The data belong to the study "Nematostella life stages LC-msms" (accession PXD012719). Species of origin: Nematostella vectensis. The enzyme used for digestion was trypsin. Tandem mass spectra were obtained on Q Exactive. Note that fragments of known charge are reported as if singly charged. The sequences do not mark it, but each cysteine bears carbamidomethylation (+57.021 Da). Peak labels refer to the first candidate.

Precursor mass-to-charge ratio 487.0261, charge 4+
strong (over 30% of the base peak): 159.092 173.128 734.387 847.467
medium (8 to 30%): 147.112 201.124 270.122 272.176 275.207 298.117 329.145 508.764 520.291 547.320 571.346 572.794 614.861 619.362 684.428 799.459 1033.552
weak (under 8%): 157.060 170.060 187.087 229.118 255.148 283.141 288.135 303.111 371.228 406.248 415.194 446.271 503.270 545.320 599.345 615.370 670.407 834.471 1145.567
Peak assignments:
147.112: y1 +K
275.207: y2 +K
406.248: y3 +M
520.291: y4 +N
619.362: y5 +V
734.387: y6 +D
847.467: y7 +I
1033.552: y8 +W
201.124: b2 +IS
571.346: b5 +LKE
684.428: b6 +L
503.270: y4-NH3
508.764: y8-NH3 2+
1145.567: y9-NH3
572.794: y9-H2O 2+
173.128: a2
229.118: int(VE)
329.145: int(DVN)
371.228: int(LKE)
159.092: immonium W
Matches: {"ISLKELVEWIDVNMKK": "99%"}
Mods: none
Formula: C89H149N21O25S
Matched intensity: 73%
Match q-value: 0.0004
Protein's organism: Nematostella vectensis